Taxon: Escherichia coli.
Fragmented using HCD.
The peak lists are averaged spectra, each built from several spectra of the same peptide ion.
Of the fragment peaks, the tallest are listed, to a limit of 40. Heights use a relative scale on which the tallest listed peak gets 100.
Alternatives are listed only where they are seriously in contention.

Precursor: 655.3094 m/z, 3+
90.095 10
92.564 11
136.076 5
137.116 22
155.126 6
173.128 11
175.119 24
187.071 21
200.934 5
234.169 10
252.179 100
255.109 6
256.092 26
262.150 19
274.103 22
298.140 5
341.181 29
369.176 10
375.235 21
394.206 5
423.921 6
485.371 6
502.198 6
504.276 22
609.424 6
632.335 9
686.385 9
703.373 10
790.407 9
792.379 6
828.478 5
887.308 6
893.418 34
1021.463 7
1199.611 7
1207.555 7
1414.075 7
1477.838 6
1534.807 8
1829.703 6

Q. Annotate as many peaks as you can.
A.
y1	175.12
y2	262.15
y3	375.24
y4	504.28
y5	632.34
y6	703.37
y7	790.41
y8	893.42
y9	1021.46
b2	187.07
b3	274.10
b3-H2O	256.09
b4-H2O	369.18

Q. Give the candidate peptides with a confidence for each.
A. ADSIVGNTGQQCSAQEISR (0.99)

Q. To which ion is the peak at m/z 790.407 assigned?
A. At m/z 790.407 the ion is y7, which denotes the last 7 residues (SAQEISR), charge 1+.

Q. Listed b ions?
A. b2 and b3.